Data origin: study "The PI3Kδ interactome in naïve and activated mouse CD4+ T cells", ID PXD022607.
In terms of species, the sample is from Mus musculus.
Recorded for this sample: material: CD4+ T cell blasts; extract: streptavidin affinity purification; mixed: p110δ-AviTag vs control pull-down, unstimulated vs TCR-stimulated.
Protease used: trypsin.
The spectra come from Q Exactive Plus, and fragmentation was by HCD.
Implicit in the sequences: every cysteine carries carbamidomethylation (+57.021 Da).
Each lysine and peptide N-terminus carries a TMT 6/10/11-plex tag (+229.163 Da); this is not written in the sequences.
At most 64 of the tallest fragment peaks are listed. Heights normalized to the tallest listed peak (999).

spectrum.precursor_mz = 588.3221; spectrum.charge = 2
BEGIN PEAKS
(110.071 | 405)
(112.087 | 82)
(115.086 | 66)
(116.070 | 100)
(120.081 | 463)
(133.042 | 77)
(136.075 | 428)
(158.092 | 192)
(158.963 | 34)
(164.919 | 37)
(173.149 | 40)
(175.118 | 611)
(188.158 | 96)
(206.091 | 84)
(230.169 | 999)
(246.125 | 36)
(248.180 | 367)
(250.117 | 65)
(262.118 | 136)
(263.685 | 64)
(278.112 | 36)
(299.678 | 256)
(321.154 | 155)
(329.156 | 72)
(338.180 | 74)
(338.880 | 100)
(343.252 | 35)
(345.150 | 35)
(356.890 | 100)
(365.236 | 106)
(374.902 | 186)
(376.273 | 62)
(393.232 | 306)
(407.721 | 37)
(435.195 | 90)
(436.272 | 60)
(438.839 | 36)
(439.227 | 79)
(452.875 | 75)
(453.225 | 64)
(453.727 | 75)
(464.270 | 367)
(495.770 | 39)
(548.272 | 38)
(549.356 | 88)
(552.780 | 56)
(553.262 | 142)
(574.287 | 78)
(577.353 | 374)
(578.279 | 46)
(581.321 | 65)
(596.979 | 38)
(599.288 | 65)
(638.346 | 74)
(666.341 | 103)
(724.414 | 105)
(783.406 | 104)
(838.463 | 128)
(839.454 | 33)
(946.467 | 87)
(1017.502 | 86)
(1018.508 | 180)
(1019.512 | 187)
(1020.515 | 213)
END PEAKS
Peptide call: YAIFNYR
Estimated probability: 99%
Modified residues: only the fixed ones
Intensity explained: 55%
Backbone bonds with an ion: 6 of 6
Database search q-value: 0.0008
Source protein: GTPase IMAP family member 8 (Gimap8, Q75N62)
Taxon: Mus musculus
Neutral mass: 1174.630 Da
Residues whose order the peaks leave open: none
Matched peaks:
Imm-R-NH3 112.087
Imm-F 120.081
Imm-Y 136.075
y1-NH3+ 158.092
y1+ 175.118
whole tag 230.169
int NY-CO 250.117
int FN 262.118
int NY 278.112
y2-NH3+ 321.154
y2+ 338.180
a1+ 365.236
b1+ 393.232
y3-NH3+ 435.195
a2+ 436.272
b2+ 464.270
a3+ 549.356
b3+ 577.353
y4+ 599.288
b4+ 724.414
y6+ 783.406
b5+ 838.463